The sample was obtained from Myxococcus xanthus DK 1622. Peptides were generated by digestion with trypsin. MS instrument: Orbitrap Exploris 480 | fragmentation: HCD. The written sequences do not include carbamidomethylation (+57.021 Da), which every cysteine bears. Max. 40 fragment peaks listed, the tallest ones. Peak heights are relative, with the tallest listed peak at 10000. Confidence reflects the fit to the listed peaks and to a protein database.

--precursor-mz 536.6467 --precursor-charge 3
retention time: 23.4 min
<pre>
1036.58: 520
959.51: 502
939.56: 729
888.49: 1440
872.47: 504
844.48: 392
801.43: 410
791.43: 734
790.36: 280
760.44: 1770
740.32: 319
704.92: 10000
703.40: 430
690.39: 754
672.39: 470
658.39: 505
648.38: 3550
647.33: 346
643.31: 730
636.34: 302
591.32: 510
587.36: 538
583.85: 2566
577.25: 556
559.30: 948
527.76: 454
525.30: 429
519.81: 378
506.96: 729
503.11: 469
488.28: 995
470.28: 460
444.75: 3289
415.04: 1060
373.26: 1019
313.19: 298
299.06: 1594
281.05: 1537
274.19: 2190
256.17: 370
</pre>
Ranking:
- AQLEARPALAVDVVR [almost certain, 99%]
Mods: none; Elemental formula: C70H122N22O21; Share of listed intensity explained: 55%; Backbone bonds with an ion: 9 of 14; Protein match: Transcriptional regulator MrpC (mrpC, Q1D244); Location: 131-145; Species: Myxococcus xanthus; Measured neutral mass: 1606.918 Da; Order not shown by the fragments: A1-Q2, A5-R6, P7-L9, V14-R15
Assigned peaks:
704.92	y13^2+
648.38	y12^2+
583.85	y11^2+
274.19	y2
760.44	y14-17^2+
373.26	y3
488.28	y4
939.56	y9
587.36	y5
658.39	y6
470.28	y9^2+
256.17	int. ALA
313.19	b3